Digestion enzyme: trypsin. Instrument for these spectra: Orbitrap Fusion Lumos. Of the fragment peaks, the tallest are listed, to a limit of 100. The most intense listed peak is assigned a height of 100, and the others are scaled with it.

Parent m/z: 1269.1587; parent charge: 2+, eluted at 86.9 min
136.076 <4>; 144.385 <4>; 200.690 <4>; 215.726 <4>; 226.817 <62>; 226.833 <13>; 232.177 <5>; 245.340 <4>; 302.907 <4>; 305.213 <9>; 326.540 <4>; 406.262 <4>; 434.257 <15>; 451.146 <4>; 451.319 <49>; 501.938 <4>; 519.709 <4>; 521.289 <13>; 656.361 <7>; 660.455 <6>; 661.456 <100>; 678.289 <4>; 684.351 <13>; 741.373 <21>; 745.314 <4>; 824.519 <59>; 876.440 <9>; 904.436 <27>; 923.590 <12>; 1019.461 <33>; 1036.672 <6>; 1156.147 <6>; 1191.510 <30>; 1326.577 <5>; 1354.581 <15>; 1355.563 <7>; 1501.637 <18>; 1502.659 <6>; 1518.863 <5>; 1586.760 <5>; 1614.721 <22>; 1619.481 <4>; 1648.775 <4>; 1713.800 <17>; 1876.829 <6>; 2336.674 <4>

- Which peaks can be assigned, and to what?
  451.32: y(1)
661.46: y(3)
824.52: y(4)
923.59: y(5)
1036.67: y(6)
1518.86: y(10)
434.26: b(1)
521.29: b(2)
684.35: b(3)
741.37: b(4)
904.44: b(5)
1019.46: b(6)
1191.51: b(8)
1354.58: b(9)
1501.64: b(10)
1614.72: b(11)
1713.80: b(12)
406.26: a(1)
656.36: a(3)
876.44: a(5)
1326.58: a(9)
451.15: YN[Deamidated]GD internal
136.08: Imm-Y
305.21: whole tag

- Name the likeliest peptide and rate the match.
  [TMTpro]-ESYGYN[Deamidated]GDYFLVYPIK[TMTpro]
Posterior probability: 99%

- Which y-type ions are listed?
  y1, y3, y4, y5, y6 and y10.

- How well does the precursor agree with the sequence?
  The deviation from the calculated m/z of 1269.1584 is +0.2 ppm.